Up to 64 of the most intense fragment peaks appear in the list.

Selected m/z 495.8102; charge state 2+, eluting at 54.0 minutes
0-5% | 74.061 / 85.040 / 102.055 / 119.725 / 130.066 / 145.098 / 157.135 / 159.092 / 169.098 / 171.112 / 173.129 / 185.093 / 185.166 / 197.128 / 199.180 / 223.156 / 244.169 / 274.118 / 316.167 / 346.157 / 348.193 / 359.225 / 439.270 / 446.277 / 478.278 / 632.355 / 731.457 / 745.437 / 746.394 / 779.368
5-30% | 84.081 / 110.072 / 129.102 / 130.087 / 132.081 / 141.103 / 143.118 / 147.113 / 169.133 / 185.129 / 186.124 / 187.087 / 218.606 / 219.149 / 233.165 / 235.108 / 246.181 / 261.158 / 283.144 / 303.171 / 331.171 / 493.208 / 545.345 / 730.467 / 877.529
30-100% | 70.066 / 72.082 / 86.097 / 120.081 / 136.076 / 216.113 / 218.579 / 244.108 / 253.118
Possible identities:
1) LFK[Carbamidomethyl]WLVK: medium, 75%
Neutral mass: 989.606 Da
Explained peaks: imm V 72.082, imm K-NH3 84.081, imm L/I 86.097, imm F 120.081, y1-H2O+ 129.102, y1-NH3+ 130.087, y1+ 147.113, imm W 159.092, a2+ 233.165, y2+ 246.181, b2+ 261.158, y6++ 439.270, b3+ 446.277, y4+ 545.345, b4+ 632.355, y5+ 730.467, b5+ 745.437, y6+ 877.529

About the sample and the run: Source organism: Drosophila melanogaster. Sample conditions: material: flight muscle. The protease here was trypsin. Acquired on Q Exactive HF with HCD.